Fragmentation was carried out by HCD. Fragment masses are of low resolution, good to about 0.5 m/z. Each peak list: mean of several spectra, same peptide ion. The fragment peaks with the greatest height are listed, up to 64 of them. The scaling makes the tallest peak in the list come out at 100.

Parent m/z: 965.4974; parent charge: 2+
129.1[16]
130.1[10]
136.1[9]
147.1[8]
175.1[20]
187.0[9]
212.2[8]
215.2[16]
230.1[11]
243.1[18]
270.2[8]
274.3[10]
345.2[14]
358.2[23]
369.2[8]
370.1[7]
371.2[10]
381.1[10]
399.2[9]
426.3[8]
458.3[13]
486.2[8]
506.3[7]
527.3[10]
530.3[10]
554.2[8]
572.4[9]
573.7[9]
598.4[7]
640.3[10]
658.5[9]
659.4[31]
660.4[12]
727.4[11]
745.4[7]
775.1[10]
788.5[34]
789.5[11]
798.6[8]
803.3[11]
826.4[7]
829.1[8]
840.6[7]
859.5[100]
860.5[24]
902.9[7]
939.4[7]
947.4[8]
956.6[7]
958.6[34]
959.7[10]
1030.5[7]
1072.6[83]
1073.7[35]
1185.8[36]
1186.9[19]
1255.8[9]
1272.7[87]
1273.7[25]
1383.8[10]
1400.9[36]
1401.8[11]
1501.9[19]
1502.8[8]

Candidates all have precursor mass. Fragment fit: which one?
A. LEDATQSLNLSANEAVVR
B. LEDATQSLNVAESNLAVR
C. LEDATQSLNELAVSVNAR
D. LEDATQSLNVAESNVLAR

It is B, LEDATQSLNVAESNLAVR. Matching the b and y ions to the spectrum gives 14 for A, 19 for B, 13 for C and 17 for D.

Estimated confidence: 99%
Peaks accounted for: y1 (175.1), a2 (215.2), b2 (243.1), y2 (274.3), y3 (345.2), b3 (358.2), y4 (458.3), b5 (530.3), y5 (572.4), b6-H2O (640.3), y6 (659.4), y6 iso1 (660.4), b7-H2O (727.4), b7 (745.4), y7 (788.5), y7 iso1 (789.5), b8-H2O (840.6), y8 (859.5), y8 iso1 (860.5), precursor-H2O 2+ (956.6), y9 (958.6), y9 iso1 (959.7), y10 (1072.6), y10 iso1 (1073.7), y11 (1185.8), y11 iso1 (1186.9), y12-NH3 (1255.8), y12 (1272.7), y12 iso1 (1273.7), y13-NH3 (1383.8), y13 (1400.9), y13 iso1 (1401.8), y14 (1501.9), y14 iso1 (1502.8)